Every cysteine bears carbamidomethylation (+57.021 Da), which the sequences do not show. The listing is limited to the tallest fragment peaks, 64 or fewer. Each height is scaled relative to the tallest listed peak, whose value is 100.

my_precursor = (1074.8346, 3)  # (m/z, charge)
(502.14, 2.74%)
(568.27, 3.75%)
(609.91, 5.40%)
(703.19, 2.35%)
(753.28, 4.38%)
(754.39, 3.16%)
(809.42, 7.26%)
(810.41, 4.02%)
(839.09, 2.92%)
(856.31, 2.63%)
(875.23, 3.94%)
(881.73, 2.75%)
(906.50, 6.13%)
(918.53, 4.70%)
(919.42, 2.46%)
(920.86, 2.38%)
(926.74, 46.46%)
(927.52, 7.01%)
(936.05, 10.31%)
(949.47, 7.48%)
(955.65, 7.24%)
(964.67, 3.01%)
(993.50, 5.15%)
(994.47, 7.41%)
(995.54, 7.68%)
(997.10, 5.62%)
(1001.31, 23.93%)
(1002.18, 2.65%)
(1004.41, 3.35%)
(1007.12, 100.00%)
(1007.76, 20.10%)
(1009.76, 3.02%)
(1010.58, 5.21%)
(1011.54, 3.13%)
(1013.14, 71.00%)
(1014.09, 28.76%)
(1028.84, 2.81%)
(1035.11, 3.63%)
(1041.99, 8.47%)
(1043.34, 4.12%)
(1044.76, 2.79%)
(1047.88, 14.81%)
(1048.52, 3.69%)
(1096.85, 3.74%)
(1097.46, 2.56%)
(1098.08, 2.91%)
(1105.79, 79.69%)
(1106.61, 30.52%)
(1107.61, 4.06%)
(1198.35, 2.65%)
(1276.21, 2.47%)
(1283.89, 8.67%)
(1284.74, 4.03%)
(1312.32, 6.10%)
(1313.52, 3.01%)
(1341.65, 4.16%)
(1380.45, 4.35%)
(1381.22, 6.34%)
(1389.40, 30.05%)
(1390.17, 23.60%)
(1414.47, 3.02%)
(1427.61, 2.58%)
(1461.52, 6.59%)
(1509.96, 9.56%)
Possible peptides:
- GM[Oxidation]PGSPGGPGSDGKPGPPGSQGESGRPGPPGPSGPR 90%
Modified residues: oxidation on M2
Theoretical neutral mass: 3221.4908 Da
Precursor mass error: -2.7 ppm
Intensity explained: 56%
Backbone bonds with an ion: 10 of 35
Taxon: Homo sapiens
Order not fixed by the main ion series: G1-M2, P3-S5, P6-G7, P9-D12, G13-K14, G19-R26, P27-R36
Interpreted peaks: [(1007.12, "y34^3"), (1105.79, "y24^2"), (1013.14, "y22^2"), (926.74, "y31^3"), (1389.40, "y31^2"), (1001.31, "y34-NH3^3 or y34-H2O^3"), (936.05, "y20^2"), (1509.96, "y34^2"), (1283.89, "y28^2"), (1312.32, "y29^2"), (918.53, "y10"), (964.67, "y21^2"), (839.09, "y18^2"), (919.42, "y10 M+1")]

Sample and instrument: The analysed material came from Homo sapiens. Sample details: strain: endometrial stromal cells from menstrual blood; material: conditioned medium (secretome); treatment: sublethal H2O2 oxidative stress (senescent); time: 7 days after oxidative stress; medium: serum-free DMEM/F12, 16 h conditioning. The protease used was trypsin. Measurements were performed with LTQ Orbitrap Velos as the instrument. MS2 resolution: low (0.5 m/z tolerance).